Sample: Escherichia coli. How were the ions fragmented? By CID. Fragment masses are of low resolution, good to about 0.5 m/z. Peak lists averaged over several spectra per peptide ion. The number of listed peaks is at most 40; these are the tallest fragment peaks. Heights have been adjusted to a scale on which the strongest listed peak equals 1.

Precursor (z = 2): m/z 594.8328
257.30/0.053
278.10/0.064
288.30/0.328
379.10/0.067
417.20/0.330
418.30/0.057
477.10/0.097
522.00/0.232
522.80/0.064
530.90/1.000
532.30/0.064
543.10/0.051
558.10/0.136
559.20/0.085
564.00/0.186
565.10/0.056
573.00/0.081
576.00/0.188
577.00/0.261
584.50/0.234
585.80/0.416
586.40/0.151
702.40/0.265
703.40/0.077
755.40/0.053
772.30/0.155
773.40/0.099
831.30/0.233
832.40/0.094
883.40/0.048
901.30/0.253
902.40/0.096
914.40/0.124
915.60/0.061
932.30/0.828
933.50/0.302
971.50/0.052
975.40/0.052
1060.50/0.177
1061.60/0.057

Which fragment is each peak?
530.90 y(9)(2+)
932.30 y(8)
585.80 parent-18(2+)
417.20 y(3)
288.30 y(2)
702.40 y(6)
901.30 b(8)
831.30 y(7)
1060.50 y(9)
772.30 b(7)
914.40 y(8)-18
773.40 b(7)+i
902.40 b(8)+i
832.40 y(7)+i
703.40 y(6)+i
532.30 y(4)
915.60 y(8)-18+i
1061.60 y(9)+i
418.30 y(3)+i
755.40 b(7)-17
257.30 b(2)
883.40 b(8)-18

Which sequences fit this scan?
1) KKTELGDELR [0.99]

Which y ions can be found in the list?
y2, y3, y4, y6, y7, y8 and y9.

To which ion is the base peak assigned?
The peak at m/z 530.90 comes from y(9)(2+), that is, the last 9 residues (KTELGDELR), charge 2+.

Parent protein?
Tail-specific protease (prc, P23865), residues 96 to 105.